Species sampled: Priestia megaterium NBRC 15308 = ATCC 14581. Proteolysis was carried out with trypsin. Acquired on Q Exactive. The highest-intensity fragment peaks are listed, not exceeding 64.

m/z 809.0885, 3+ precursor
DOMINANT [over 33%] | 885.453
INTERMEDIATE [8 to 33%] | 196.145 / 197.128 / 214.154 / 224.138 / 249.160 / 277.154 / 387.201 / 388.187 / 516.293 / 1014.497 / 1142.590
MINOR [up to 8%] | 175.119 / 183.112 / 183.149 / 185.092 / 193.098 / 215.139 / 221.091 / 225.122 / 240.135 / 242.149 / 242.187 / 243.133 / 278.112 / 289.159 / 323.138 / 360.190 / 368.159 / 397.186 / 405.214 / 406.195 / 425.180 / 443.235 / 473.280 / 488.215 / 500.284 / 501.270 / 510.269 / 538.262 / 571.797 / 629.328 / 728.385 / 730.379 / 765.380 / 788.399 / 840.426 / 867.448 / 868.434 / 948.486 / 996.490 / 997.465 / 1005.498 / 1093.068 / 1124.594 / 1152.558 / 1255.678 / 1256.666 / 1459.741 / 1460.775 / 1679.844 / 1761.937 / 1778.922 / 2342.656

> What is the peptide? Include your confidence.
1. QLYLEVGYGFIKEPSNNAINR - 0.99

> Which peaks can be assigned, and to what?
- 175.119: y1
- 289.159: y2
- 473.280: y4
- 788.399: y7
- 885.453: y8
- 443.235: y8^2+
- 1014.497: y9
- 1142.590: y10
- 571.797: y10^2+
- 1255.678: y11
- 1459.741: y13
- 730.379: y13^2+
- 1679.844: y15
- 840.426: y15^2+
- 1778.922: y16
- 242.149: b2
- 405.214: b3
- 867.448: y8-H2O
- 868.434: y8-NH3
- 996.490: y9-H2O
- 997.465: y9-NH3
- 1124.594: y10-H2O
- 224.138: b2-H2O
- 225.122: b2-NH3
- 387.201: b3-H2O
- 388.187: b3-NH3
- 500.284: b4-H2O
- 501.270: b4-NH3
- 629.328: b5-H2O
- 728.385: b6-H2O
- 948.486: b8-H2O
- 1005.498: b9-H2O
- 1152.558: b10-H2O
- 214.154: a2
- 185.092: internal-PS
- 193.098: internal-GY-CO
- 215.139: internal-LE-CO
- 221.091: internal-GY
- 242.187: internal-IK
- 243.133: internal-LE
- 249.160: internal-LY-CO
- 277.154: internal-LY
- 278.112: internal-GYG
- 368.159: internal-YGF
- 406.195: internal-YLE
- 425.180: internal-GYGF

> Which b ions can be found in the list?
b2 and b3.

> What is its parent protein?
SMI1 / KNR4 family protein (BG04_5211, A0A0B6AIA1), residues 39 to 59.